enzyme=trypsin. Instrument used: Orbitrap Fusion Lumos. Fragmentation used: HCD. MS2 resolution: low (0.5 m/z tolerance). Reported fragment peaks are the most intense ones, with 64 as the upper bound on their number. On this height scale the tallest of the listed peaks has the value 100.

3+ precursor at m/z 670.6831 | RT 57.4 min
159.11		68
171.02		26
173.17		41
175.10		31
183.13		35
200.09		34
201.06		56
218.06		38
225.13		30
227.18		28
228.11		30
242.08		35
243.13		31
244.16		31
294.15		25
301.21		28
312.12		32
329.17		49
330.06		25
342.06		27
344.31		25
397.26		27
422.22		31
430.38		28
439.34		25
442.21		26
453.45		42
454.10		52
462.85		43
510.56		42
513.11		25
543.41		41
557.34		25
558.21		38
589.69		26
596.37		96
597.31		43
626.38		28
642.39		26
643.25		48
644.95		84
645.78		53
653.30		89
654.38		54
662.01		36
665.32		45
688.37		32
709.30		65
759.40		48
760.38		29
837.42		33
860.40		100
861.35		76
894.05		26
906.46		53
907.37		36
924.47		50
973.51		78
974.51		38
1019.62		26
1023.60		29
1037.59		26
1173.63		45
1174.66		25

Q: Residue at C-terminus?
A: K = lysine.

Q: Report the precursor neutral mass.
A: 2009.027 Da, the result of (m/z minus 1.00728) times 3.

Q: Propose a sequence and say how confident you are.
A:
1. HSIEEIQSLITAHEQFK - 0.99

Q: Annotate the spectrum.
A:
b2 225.13
y2 294.15
y3 422.22
b8++ 462.85
b5 or y15+++ 596.37
b11++ 626.38
y11-H2O++ 642.39
b12++ 662.01
y5 688.37
b6 709.30
y6 759.40
y6 iso1 760.38
b7 837.42
y7 860.40
b8 924.47
y8 973.51
y8 iso1 974.51
b9 1037.59
y10 1173.63
y10 iso1 1174.66

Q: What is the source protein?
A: Alpha-actinin-2 (ACTN2, P35609), residues 546 to 562.

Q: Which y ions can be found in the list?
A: y2, y3, y5, y6, y7, y8 and y10.

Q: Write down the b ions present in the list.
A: b2, b6, b7, b8, b9, b11 and b12.